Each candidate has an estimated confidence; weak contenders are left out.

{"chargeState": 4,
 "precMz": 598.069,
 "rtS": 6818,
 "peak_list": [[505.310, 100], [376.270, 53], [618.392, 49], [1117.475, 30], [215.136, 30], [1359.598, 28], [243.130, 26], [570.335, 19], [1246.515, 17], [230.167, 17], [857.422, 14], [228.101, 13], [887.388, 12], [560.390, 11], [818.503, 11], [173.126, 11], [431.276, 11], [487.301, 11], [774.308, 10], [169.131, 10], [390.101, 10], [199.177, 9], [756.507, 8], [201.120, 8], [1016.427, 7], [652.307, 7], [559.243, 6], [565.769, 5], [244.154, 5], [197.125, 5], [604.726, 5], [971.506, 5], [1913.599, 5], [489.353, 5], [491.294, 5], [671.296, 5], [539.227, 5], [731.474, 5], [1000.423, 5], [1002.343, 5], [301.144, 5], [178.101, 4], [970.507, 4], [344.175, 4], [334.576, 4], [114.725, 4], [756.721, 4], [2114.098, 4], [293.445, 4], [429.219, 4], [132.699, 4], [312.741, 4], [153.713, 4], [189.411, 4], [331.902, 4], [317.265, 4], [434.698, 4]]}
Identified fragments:
505.310	y2
376.270	y1
618.392	y3
215.136	a2
1359.598	b11
243.130	b2
230.167	cleaved tag
857.422	b7
818.503	y5
173.126	int LS-CO
487.301	y2-H2O
390.101	int C[Carbamidomethyl]ND
201.120	int LS
565.769	b9++
244.154	y2-H2O++
971.506	b8 iso1
671.296	b11-H2O++
731.474	y4
970.507	b8
344.175	b3
429.219	b7++
Best candidate: IETELRDIC[Carbamidomethyl]NDVLSLLEK[TMT6plex] (0.99)
Mods: carbamidomethylation on C9 and a TMT 6/10/11-plex tag on K18; Cleavages seen: 11 of 17; Source protein: 14-3-3 protein zeta/delta (Ywhaz, P63101); Position in protein: 86-103; Neutral mass: 2388.247 Da; Stretches of unproven order: I1-E2, E4-D7, N10-D11, V12-L13

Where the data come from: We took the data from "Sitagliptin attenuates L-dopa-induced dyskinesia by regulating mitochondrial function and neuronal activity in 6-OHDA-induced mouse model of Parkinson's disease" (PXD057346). The sample was prepared from Mus musculus. The sample: run type: fraction series; material: striatum; mixed conditions: vehicle + L-dopa and sitagliptin + L-dopa; fraction: fraction 09. enzyme=trypsin. Instrument: Orbitrap Exploris 240 (fragmentation by HCD).